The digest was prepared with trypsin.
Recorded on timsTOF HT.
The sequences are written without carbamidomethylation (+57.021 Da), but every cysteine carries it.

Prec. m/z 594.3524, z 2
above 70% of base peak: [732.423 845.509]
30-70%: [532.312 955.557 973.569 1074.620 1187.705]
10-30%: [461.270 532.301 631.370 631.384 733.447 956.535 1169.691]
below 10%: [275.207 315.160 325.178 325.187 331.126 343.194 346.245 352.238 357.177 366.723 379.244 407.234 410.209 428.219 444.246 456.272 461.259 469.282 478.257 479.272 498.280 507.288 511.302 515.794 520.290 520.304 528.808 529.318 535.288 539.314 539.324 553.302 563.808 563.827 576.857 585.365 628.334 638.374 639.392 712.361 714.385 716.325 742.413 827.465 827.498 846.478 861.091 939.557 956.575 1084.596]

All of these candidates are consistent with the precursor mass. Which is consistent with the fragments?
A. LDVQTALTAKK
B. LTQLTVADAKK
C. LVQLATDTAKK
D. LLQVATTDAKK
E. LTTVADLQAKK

B
In terms of matched b and y ions, the counts are 4 for A, 11 for B, 3 for C, 4 for D and 4 for E.

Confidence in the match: high
Peaks accounted for:
y2	275.207
y3	346.245
y4	461.270
y5	532.312
y6	631.384
y7	732.423
y7^2	366.723
y8	845.509
y9	973.569
y10	1074.620
b3	343.194
y4-NH3	444.246
y8-H2O	827.498
y9-H2O	955.557
y9-NH3	956.535
y10-H2O^2	528.808
b3-H2O	325.187
b5-H2O	539.324
precursor	1187.705
int. VADA	357.177